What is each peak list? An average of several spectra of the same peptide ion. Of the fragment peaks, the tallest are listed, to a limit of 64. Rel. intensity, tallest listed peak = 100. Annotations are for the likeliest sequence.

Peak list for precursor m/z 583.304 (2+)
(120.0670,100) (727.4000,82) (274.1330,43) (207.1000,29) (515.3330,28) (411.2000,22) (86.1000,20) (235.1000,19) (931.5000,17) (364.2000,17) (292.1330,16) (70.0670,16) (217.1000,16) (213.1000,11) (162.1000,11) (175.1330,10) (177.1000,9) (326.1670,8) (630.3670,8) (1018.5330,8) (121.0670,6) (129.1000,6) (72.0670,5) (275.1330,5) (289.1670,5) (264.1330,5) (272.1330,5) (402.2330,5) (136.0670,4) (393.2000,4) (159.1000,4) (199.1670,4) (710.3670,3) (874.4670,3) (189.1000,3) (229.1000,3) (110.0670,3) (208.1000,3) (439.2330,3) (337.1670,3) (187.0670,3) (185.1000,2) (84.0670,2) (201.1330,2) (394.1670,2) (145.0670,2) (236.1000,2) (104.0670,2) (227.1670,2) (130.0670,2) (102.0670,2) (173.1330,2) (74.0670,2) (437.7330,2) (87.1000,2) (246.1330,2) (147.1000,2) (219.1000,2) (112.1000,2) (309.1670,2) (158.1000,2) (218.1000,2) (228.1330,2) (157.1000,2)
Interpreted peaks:
70.0670: Imm-P
217.1000: b2-H2O+
218.1000: b2-H2O+ M+1
228.1330: int IN
235.1000: b2+
236.1000: b2+ M+1
264.1330: a3+
272.1330: y2-NH3+
289.1670: y2+
292.1330: b3+
326.1670: int PDL
364.2000: y6++
402.2330: y3+
437.7330: y7++
515.3330: y4+
630.3670: y5+
710.3670: y6-NH3+
727.4000: y6+
874.4670: y7+
931.5000: y8+
1018.5330: y9+
Proposed peptide: FSGFPDLINR - almost certain, 99%
Mods: none
Formula: C54H80N14O15
Calculated monoisotopic mass: 1164.5928 Da
Matched intensity: 43%

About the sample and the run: The sample was prepared from Rattus norvegicus. Fragmentation technique: CID.